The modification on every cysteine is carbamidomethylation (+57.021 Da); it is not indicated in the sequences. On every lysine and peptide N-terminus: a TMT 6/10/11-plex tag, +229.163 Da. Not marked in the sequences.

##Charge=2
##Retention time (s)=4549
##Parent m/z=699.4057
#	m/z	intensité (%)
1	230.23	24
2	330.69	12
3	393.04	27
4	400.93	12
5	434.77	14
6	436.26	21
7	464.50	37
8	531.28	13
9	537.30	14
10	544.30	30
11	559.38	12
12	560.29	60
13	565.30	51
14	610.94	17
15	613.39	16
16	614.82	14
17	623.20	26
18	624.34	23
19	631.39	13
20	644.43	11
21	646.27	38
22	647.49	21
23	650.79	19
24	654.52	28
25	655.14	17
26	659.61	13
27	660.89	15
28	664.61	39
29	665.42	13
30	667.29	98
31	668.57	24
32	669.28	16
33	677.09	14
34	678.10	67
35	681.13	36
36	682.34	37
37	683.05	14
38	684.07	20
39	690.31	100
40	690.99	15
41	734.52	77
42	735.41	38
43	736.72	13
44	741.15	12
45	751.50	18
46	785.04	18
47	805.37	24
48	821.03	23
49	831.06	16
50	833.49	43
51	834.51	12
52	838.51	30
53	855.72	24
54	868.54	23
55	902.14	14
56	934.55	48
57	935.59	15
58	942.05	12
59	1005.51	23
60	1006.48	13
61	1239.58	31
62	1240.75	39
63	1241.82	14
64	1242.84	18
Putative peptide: YATVSSPSK - 99%
Modified residues: only the fixed ones
Theoretical neutral mass: 1396.7968 Da
Precursor error: +0.1 ppm
Intensity explained: 39%
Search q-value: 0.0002
Source protein: OTU domain-containing protein 4 (OTUD4, Q01804)
Position in protein: 541-549
Species: Homo sapiens
Measured neutral mass: 1396.797 Da
Order not fixed by the main ion series: P7-K9
What each peak is: parent-H2O(2+) (690.31) | y5 (734.52) | y3 (560.29) | b3 (565.30) | y7 (934.55) | y6 (833.49) | b4 (664.61) | y5 M+1 (735.41) | b2 (464.50) | b6 (838.51) | b1 (393.04) | y8 (1005.51) | a2 (436.26) | b5 (751.50) | a3 (537.30) | y8 M+1 (1006.48) | b4 M+1 (665.42) | y6 M+1 (834.51)

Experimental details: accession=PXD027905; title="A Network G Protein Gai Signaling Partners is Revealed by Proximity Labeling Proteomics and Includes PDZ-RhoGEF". The sample was prepared from Homo sapiens. Proteins were subjected to digestion with trypsin. Tandem mass spectra were obtained on Orbitrap Fusion by means of CID fragmentation. Fragments were measured at unit resolution, so match them within 0.5 m/z.